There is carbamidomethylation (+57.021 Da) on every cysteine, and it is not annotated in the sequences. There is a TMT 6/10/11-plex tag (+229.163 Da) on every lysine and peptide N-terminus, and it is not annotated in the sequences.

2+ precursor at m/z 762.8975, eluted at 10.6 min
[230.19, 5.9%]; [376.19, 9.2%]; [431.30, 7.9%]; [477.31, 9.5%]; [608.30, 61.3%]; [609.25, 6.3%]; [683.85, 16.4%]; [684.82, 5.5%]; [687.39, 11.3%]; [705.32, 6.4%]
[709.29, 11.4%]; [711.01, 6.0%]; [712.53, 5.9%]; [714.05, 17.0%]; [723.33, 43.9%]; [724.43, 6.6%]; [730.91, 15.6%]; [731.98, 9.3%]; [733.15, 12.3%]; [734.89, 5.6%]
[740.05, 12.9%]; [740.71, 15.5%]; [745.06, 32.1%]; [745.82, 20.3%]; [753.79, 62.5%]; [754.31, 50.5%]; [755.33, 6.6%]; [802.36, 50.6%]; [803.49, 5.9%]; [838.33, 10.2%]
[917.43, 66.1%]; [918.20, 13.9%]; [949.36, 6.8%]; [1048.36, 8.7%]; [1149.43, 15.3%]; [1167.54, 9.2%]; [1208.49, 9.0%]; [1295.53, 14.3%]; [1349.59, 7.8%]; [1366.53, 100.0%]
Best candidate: SNQQDDMTK (0.99)
PTMs: only the fixed ones
Theoretical neutral mass: 1523.7656 Da
Mass error: +9.8 ppm
Share of listed intensity explained: 50%
Protein: Translation initiation factor IF-2 (infB, P0A706)
Residues: 159-167
Protein's organism: Escherichia coli
Neutral mass: 1523.780 Da
Order not shown by the fragments: none
Annotated peaks: [(376.19, "y1"), (477.31, "y2"), (608.30, "y3"), (723.33, "y4"), (838.33, "y5"), (1208.49, "y8"), (431.30, "b2"), (687.39, "b4"), (802.36, "b5"), (917.43, "b6"), (1048.36, "b7"), (1149.43, "b8"), (705.32, "y4-H2O"), (949.36, "y6-NH3"), (753.79, "precursor-H2O^2"), (609.25, "y3 iso1"), (724.43, "y4 iso1"), (803.49, "b5 iso1")]

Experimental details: Taxon: Escherichia coli. The proteins had been digested by trypsin. The spectra come from Orbitrap Fusion, and fragmentation was by CID. Low-resolution MS/MS; allow 0.5 m/z on fragment masses.